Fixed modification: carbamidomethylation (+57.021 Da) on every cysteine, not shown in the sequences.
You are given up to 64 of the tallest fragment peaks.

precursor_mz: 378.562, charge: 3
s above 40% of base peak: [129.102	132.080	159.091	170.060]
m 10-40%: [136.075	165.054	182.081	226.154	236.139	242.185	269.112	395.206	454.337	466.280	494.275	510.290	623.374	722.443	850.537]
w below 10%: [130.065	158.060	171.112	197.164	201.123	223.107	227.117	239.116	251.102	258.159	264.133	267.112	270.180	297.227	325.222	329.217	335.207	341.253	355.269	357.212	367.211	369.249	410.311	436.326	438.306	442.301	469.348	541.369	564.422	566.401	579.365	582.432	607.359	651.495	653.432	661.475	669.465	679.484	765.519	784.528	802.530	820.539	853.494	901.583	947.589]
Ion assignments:
mz,ion
136.075,Imm-Y
159.091,Imm-W
182.081,y1
251.102,y2-H2O
269.112,y2
325.222,internal PKV
329.217,internal KIS
341.253,internal KVL
355.269,internal LKI
395.206,b3-NH3
438.306,internal PKVL
442.301,internal LKIS
454.337,internal VLKI
469.348,internal KVLK
494.275,b4-NH3
510.290,y4
566.401,internal PKVLK
607.359,b5-NH3
623.374,y5
679.484,internal PKVLKI
722.443,y6
850.537,y7
947.589,y8
Proposed peptide: WPKVLKISY
Est. probability: 0.99
Modified residues: none | Chemical formula: C57H88N12O12 | Monoisotopic mass: 1132.6645 Da | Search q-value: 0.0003 | Measured neutral mass: 1132.664 Da

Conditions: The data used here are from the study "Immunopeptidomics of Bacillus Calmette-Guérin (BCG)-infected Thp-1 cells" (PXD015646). Conditions of this sample: organism: Homo sapiens infected with Mycobacterium bovis BCG; strain: THP-1; material: macrophage-like cells (PMA-differentiated); treatment: infection with BCG-GFP; extract: HLA class I-bound peptides (W6/32 immunoprecipitation); fraction: pooled odd HPLC fractions. The analysis was done without digesting the sample with a protease. The experiment used Orbitrap Fusion Lumos as its mass spectrometer.